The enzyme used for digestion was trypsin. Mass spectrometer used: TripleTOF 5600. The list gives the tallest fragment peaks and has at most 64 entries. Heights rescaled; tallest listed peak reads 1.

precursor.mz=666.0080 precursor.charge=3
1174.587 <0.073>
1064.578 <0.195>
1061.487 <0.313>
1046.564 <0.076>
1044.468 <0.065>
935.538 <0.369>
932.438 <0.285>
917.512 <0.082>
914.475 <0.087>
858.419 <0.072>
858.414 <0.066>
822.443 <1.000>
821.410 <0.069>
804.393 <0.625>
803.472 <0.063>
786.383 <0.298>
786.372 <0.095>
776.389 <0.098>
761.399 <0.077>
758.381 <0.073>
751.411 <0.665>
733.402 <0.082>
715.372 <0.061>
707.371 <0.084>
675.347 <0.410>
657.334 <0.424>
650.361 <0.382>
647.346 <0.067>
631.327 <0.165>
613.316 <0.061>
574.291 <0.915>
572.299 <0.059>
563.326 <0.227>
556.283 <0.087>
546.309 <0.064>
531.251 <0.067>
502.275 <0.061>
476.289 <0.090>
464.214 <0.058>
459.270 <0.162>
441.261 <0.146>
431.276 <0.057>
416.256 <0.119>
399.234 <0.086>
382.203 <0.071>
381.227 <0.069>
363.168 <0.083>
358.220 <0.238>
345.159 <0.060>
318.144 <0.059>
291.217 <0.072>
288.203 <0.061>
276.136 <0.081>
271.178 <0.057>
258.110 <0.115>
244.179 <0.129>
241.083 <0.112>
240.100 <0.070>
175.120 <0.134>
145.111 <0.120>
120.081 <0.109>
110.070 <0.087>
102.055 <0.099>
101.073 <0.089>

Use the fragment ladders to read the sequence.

The 3+ precursor at m/z 666.0080 corresponds to a neutral mass of 1995.002 Da.

Reading the y ions from the C-terminus, with water plus a proton (19.018) as the start:
y1 175.120: +156.102 = R
y2 288.203: +113.083 = L/I
y3 416.256: +128.053 = Q
y4 563.326: +147.070 = F
y5 650.361: +87.035 = S
y6 751.411: +101.050 = T
y7 822.443: +71.032 = A
y8 935.538: +113.095 = L/I
y9 1064.578: +129.040 = E
The last y ion falls 931.43 short of MH+, which corresponds to residues left unassigned

With a proton (1.007) as the starting point, the b ladder from the N-terminus reads:
b1 244.179: +243.172 = V with the terminal +144.10
b2 358.220: +114.041 = N
b3 459.270: +101.050 = T
b4 574.291: +115.021 = D
b5 675.347: +101.056 = T
b6 804.393: +129.046 = E
b7 932.438: +128.045 = Q
b8 1061.487: +129.049 = E
b9 1174.587: +113.100 = L/I

Matched peptide: (itraq4)-VNTDTEQELATSFQIR. Calculated mass: 1995.003 Da. The ladders do not distinguish L from I.

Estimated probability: 99%
Assignments: y(7) = 822.44; b(4) = 574.29; y(6) = 751.41; b(6) = 804.39; b(5)-18 = 657.33; b(5) = 675.35; y(5) = 650.36; y(8) = 935.54; b(8) = 1061.49; b(7) = 932.44; b(2) = 358.22; y(4) = 563.33; y(9) = 1064.58; b(3) = 459.27; b(3)-18 = 441.26; y(1) = 175.12; b(1) = 244.18; cleaved tag = 145.11; y(3) = 416.26; internal EQ = 258.11; imm F = 120.08; imm E = 102.06; a(6) = 776.39; b(6)-18 = 786.37; imm Q = 101.07; b(4)-18 = 556.28; y(3)-17 = 399.23; internal SFQ = 363.17; y(6)-18 = 733.40; y(8)-18 = 917.51; internal FQ = 276.14; y(9)-18 = 1046.56; b(9) = 1174.59; internal EQ-18 = 240.10; a(5) = 647.35; b(8)-17 = 1044.47; y(4)-17 = 546.31; y(2) = 288.20; internal TSFQ = 464.21; a(3) = 431.28; y(2)-17 = 271.18